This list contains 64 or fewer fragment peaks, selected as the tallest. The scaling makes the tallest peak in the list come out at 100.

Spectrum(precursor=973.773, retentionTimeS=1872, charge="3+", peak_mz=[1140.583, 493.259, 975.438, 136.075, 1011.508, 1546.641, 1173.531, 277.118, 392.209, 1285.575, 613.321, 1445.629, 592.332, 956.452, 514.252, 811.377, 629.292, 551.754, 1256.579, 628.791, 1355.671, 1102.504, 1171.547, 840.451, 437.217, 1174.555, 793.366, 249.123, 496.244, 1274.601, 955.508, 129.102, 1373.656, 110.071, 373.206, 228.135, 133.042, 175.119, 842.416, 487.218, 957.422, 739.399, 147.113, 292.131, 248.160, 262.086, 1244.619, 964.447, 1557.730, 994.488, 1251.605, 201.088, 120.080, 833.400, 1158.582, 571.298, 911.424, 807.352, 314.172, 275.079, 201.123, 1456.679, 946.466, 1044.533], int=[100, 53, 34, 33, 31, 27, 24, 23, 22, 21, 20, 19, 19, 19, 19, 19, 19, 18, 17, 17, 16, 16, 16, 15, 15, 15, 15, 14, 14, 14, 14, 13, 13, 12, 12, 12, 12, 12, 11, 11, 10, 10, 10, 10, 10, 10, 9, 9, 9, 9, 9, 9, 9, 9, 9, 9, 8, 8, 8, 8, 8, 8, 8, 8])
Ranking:
#1 EGIHPNYYQATVTC(cam)NC(cam)GNTFVTGSTK [confident]
PTMs: carbamidomethylation on C14 and carbamidomethylation on C16 | Calculated monoisotopic mass: 2918.2963 Da | Bonds covered: 17 of 25 | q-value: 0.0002 | Observed mass: 2918.297 Da | Residues the ladder does not order: E1-H4, P5-Y7, Y8-Q9, G17-N18, G23-S24
Assignments: 110.07: H immonium | 120.08: F immonium | 129.10: y(1)-H2O | 133.04: C(cam) immonium | 136.08: Y immonium | 147.11: y(1) | 201.12: internal TV | 248.16: y(2) | 249.12: internal TF | 262.09: internal TC(cam) | 275.08: internal C(cam)N | 292.13: internal YQ | 373.21: internal ATVT | 392.21: y(4) | 437.22: b(4) | 493.26: y(5) | 551.75: b(9)++ | 592.33: y(6) | 628.79: b(11)-H2O++ | 629.29: b(11)-NH3++ | 739.40: y(7) | 793.37: b(7)-H2O | 811.38: b(7) | 840.45: y(8) | 957.42: b(8)-NH3 | 964.45: y(18)-H2O++ | 994.49: y(10)-NH3 | 1011.51: y(10) | 1102.50: b(9) | 1171.55: y(11) | 1173.53: b(10) | 1256.58: b(11)-H2O | 1274.60: b(11) | 1285.58: y(12) | 1373.66: b(12) | 1445.63: y(13) | 1456.68: b(13)-H2O | 1546.64: y(14)

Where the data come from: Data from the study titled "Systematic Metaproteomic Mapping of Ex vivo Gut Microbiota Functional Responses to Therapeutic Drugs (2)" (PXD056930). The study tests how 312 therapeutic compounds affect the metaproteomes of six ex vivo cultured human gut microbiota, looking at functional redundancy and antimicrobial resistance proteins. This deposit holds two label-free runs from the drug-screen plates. Sample conditions: organism: human gut metagenome; material: feces (ex vivo cultured gut microbiota). Cleaved with trypsin. The instrument in this experiment was Orbitrap Exploris 480; ions were fragmented by HCD.